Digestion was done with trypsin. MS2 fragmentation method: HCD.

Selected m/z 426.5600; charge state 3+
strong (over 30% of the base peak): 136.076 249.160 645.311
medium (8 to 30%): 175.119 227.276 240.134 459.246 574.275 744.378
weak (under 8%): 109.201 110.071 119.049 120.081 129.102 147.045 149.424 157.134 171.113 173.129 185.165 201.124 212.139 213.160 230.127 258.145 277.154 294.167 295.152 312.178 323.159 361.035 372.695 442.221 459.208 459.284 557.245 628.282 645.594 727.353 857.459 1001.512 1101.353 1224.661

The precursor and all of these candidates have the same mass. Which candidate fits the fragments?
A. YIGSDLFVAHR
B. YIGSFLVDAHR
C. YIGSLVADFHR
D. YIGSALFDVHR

Best fit: C
b and y ions with a match: 5 for A, 5 for B, 12 for C and 5 for D.

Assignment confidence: 99%
Annotation: 136.08 is imm Y | 645.31 is y5 | 249.16 is a2 | 744.38 is y6 | 240.13 is internal-IGS-H2O | 459.25 is y3 | 574.28 is y4 | 175.12 is y1 | 258.15 is internal-IGS | 312.18 is y2 | 185.17 is internal-LV-CO | 277.15 is b2 | 173.13 is internal-SL-CO | 110.07 is imm H | 857.46 is y7 | 120.08 is imm F | 171.11 is internal-IG | 213.16 is internal-LV | 628.28 is y5-NH3 | 1001.51 is y9 | 201.12 is internal-SL | 442.22 is y3-NH3 | 727.35 is y6-NH3 | 295.15 is y2-NH3 | 372.70 is y6^2 | 230.13 is y3^2 | 557.25 is y4-NH3 | 294.17 is y2-H2O | 323.16 is y5^2